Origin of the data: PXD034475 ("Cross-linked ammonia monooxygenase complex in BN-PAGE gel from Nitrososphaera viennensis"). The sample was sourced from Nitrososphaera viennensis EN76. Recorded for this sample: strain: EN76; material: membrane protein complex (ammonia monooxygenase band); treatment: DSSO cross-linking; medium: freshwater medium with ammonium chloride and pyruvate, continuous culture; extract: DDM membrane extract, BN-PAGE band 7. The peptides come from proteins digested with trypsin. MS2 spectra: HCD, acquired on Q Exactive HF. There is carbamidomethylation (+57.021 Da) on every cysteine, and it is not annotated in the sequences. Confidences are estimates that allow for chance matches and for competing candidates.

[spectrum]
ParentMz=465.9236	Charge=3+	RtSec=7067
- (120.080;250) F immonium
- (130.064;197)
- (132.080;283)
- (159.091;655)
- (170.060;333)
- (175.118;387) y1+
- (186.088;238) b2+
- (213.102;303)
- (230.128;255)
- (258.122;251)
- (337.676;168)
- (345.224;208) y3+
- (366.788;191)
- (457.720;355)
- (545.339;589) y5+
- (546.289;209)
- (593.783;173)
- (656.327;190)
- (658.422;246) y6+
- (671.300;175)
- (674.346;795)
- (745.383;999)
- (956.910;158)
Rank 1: NAFYEILSILGR
Certainty: fairly high
Calculated monoisotopic mass: 1394.7558 Da
Mass error: -4.9 ppm
Share of listed intensity explained: 25%
Cleavages seen: 5 of 11
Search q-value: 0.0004
Protein: DNA polymerase (dpo, A0A060HR17)
Position in protein: 723-734
Organism: Nitrososphaera viennensis
Order not fixed by the main ion series: N1-A2, F3-I6, S8-I9, L10-G11